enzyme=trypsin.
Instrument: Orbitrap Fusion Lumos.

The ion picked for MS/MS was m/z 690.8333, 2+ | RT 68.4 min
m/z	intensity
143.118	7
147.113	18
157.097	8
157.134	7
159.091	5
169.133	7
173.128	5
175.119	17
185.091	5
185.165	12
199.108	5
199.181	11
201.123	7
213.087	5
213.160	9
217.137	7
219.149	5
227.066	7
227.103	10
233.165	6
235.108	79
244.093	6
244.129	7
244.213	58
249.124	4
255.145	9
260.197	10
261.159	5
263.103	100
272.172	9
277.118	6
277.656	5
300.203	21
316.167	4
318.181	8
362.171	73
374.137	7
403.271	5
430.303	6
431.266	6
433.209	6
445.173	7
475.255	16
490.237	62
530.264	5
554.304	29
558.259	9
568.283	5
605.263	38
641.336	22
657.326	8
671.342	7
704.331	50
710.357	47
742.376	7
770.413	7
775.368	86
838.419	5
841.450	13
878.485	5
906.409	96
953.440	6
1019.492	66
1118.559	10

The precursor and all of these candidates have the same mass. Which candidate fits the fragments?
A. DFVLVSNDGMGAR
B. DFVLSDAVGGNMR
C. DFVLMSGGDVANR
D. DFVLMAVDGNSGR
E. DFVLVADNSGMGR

Option D, DFVLMAVDGNSGR. Matching the b and y ions to the spectrum gives 7 for A, 7 for B, 9 for C, 11 for D and 7 for E.

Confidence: confident
Matched peaks: 175.119 [y1]; 185.165 [VL-CO internal]; 213.160 [VL internal]; 235.108 [a2]; 263.103 [b2]; 316.167 [LMA internal]; 362.171 [b3]; 475.255 [b4]; 490.237 [y5]; 605.263 [y6]; 704.331 [y7]; 775.368 [y8]; 906.409 [y9]; 1019.492 [y10]; 1118.559 [y11]